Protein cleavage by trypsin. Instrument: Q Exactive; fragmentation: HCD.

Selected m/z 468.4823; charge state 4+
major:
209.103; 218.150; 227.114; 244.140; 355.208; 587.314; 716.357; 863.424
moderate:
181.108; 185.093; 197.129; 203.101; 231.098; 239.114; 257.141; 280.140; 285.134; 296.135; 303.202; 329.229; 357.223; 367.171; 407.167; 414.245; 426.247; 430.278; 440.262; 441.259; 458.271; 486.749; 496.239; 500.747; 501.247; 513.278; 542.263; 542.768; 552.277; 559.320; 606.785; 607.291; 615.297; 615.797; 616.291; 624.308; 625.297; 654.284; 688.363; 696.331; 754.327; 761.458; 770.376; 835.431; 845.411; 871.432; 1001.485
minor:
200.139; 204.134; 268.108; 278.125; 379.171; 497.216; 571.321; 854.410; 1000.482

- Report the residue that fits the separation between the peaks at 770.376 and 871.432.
  The two peaks differ by 101.056; this matches threonine (T), residue mass 101.048.

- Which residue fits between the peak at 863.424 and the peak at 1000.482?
  Gap of 137.058 observed, consistent with residue mass 137.059 for histidine (H).

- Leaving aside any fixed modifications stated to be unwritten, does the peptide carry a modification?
  None.

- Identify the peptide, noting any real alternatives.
  SRLTEEFHTEQSAHAK
Assignment confidence: secure, 99%

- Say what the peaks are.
  218.15 y2 +AK
355.21 y3 +H
426.25 y4 +A
513.28 y5 +S
257.14 y5^2+
770.38 y7 +EQ
871.43 y8 +T
244.14 b2 +SR
357.22 b3 +L
458.27 b4 +T
587.31 b5 +E
716.36 b6 +E
863.42 b7 +F
1000.48 b8 +H
500.75 b8^2+
615.80 b10^2+ +TE
200.14 y2-18
624.31 y6-17
227.11 b2-17
440.26 b4-18
845.41 b7-18
542.26 b9-18^2+
606.79 b10-18^2+
329.23 a3
430.28 a4
559.32 a5
688.36 a6
835.43 a7
181.11 int(AH-28)
203.10 int(TE-28)
209.10 int(AH)
231.10 int(TE)
239.11 int(HT)
278.13 int(SAH-18)
280.14 int(AHA)
285.13 int(FH)
296.14 int(SAH)
367.17 int(SAHA)
542.77 b9-18^2+ 13C
1001.49 b8 13C

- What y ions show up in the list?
  y2, y3, y4, y5, y7 and y8.

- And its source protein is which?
  Uncharacterized protein (LMXM_36_5340, E9ATW8), residues 579 to 594.